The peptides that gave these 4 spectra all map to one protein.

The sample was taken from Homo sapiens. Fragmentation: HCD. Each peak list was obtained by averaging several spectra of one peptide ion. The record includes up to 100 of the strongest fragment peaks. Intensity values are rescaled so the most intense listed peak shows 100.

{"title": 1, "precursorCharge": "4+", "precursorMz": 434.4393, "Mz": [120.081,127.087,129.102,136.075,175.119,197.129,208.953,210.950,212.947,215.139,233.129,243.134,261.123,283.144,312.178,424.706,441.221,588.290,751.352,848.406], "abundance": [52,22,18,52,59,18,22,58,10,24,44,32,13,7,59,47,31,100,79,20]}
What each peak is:
m/z 120.08: imm(F)
m/z 136.08: imm(Y)
m/z 175.12: y1
m/z 215.14: a2
m/z 233.13: internal PY-CO
m/z 243.13: b2
m/z 261.12: internal PY
m/z 283.14: internal NAP
m/z 312.18: y2
m/z 424.71: y6++
m/z 441.22: y3
m/z 588.29: y4
m/z 751.35: y5
m/z 848.41: y6
Ranking:
  IEDDNDNAPYFEHR (confidence 0.99)

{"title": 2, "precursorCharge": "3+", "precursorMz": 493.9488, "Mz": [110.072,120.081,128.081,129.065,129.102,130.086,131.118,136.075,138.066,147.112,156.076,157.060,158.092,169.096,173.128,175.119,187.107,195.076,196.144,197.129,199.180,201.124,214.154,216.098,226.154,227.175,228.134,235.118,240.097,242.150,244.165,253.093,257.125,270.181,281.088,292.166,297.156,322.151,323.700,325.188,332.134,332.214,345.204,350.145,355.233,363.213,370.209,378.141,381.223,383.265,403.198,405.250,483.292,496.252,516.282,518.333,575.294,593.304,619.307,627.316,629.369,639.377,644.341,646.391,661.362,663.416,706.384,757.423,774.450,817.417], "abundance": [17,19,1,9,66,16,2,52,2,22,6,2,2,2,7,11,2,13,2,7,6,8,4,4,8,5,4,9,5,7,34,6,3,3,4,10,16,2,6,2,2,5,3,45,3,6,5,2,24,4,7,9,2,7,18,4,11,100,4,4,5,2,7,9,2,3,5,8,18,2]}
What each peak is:
m/z 110.07: imm(H)
m/z 129.10: y1-H2O
m/z 130.09: y1-NH3
m/z 136.08: imm(Y)
m/z 147.11: y1
m/z 199.18: internal IL-CO
m/z 214.15: internal LQ-CO
m/z 226.15: y2-H2O
m/z 227.18: internal IL
m/z 235.12: internal HP
m/z 242.15: internal LQ
m/z 244.17: y2
m/z 253.09: internal DH
m/z 257.13: internal QQ
m/z 292.17: b2
m/z 297.16: y5++
m/z 323.70: b5++
m/z 350.15: internal PDH
m/z 355.23: internal ILQ
m/z 363.21: y3-H2O
m/z 370.21: internal LQQ
m/z 381.22: y3
m/z 405.25: b3
m/z 483.29: internal ILQQ
m/z 496.25: y4
m/z 518.33: b4
m/z 575.29: y5-H2O
m/z 593.30: y5
m/z 629.37: b5-NH3
m/z 646.39: b5
m/z 706.38: y6
m/z 757.42: b6-NH3
m/z 774.45: b6
m/z 817.42: y7-NH3
Ranking:
  YKILQQIPDHPK (confidence 0.99)

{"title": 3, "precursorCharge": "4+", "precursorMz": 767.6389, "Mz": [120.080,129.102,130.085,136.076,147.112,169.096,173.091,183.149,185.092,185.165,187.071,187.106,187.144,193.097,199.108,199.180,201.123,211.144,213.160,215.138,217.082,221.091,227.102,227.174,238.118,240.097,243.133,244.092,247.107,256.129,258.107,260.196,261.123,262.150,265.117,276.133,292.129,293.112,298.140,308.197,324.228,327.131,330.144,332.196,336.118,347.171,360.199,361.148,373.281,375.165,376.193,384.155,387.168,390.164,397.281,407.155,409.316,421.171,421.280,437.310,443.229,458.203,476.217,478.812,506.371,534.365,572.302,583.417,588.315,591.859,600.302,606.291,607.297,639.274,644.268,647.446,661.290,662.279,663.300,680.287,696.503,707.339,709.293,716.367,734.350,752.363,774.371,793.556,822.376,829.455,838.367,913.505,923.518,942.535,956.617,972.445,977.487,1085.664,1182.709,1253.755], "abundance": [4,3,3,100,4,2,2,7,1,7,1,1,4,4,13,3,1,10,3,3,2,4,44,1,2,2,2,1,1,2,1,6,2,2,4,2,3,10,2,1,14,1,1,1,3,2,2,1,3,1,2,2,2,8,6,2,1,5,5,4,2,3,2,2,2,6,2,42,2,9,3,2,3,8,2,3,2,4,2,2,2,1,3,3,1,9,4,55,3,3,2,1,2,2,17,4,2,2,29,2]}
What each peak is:
m/z 120.08: imm(F)
m/z 129.10: y1-H2O
m/z 130.09: y1-NH3
m/z 136.08: imm(Y)
m/z 147.11: y1
m/z 169.10: internal AP
m/z 173.09: internal AT
m/z 183.15: internal PL-CO
m/z 187.07: internal AD
m/z 187.14: y3++
m/z 193.10: internal YG-CO
m/z 199.11: internal PE-CO
m/z 199.18: internal LI-CO
m/z 211.14: internal PL
m/z 221.09: internal YG
m/z 227.10: internal PE
m/z 227.17: internal LI
m/z 240.10: internal EQ-H2O
m/z 244.09: internal ADG
m/z 258.11: internal EQ
m/z 260.20: y2
m/z 261.12: internal YP
m/z 265.12: a2
m/z 276.13: internal QF
m/z 292.13: internal GYA
m/z 293.11: b2
m/z 298.14: internal APE
m/z 308.20: internal PLP
m/z 324.23: internal LPL
m/z 332.20: internal FAL
m/z 336.12: internal DGY
m/z 347.17: internal QFA
m/z 373.28: y3
m/z 384.16: internal YGY
m/z 390.16: internal PEY
m/z 397.28: y7++
m/z 407.16: internal ADGY
m/z 421.17: b3
m/z 421.28: internal PLPL
m/z 437.31: internal LPLI
m/z 476.22: internal EQFA
m/z 478.81: y8++
m/z 534.37: internal PLPLI
m/z 583.42: y5
m/z 591.86: y10++
m/z 600.30: internal PEYPL
m/z 639.27: b5
m/z 647.45: internal PLPLII
m/z 696.50: y6
m/z 734.35: b6-H2O
m/z 752.36: b6
m/z 793.56: y7
m/z 956.62: y8
m/z 972.45: b8
m/z 1085.66: y9
m/z 1182.71: y10
m/z 1253.76: y11
Ranking:
  YEQFALYGYATTADGYAPEYPLPLIIK (confidence 0.99)

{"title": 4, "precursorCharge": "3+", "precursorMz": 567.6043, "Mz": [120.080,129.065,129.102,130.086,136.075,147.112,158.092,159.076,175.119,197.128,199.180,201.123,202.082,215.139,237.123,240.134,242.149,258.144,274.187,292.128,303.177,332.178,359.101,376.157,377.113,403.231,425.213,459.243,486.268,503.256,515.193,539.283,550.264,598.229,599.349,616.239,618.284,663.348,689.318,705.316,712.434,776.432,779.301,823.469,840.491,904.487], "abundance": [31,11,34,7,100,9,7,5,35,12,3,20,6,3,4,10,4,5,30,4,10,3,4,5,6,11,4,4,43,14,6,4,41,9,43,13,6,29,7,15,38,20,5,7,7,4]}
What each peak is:
m/z 136.08: imm(Y)
m/z 158.09: y1-NH3
m/z 175.12: y1
m/z 240.13: b2-H2O
m/z 242.15: internal QL
m/z 258.14: b2
m/z 274.19: y2
m/z 292.13: internal YQ
m/z 332.18: y5++
m/z 359.10: internal C[Carbamidomethyl]DT-H2O
m/z 376.16: internal M[Oxidation]EV
m/z 377.11: internal C[Carbamidomethyl]DT
m/z 403.23: y3
m/z 486.27: y4-CH4SO
m/z 503.26: internal LIM[Oxidation]E
m/z 515.19: b4-H2O
m/z 550.26: y4
m/z 599.35: y5-CH4SO
m/z 616.24: b5-H2O
m/z 663.35: y5
m/z 712.43: y6-CH4SO
m/z 776.43: y6
m/z 779.30: b6-H2O
m/z 840.49: y7-CH4SO
m/z 904.49: y7
Ranking:
  EKC[Carbamidomethyl]DTYQLIM[Oxidation]EVR (confidence 0.99)

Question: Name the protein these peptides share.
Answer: Desmocollin-1 (DSC1, Q08554).

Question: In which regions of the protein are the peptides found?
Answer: YEQFALYGYATTADGYAPEYPLPLIIK (205-231), IEDDNDNAPYFEHR (232-245), YKILQQIPDHPK (281-292), EKCDTYQLIMEVR (313-325).

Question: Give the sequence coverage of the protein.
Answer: 66 of the 894 residues, or 7%.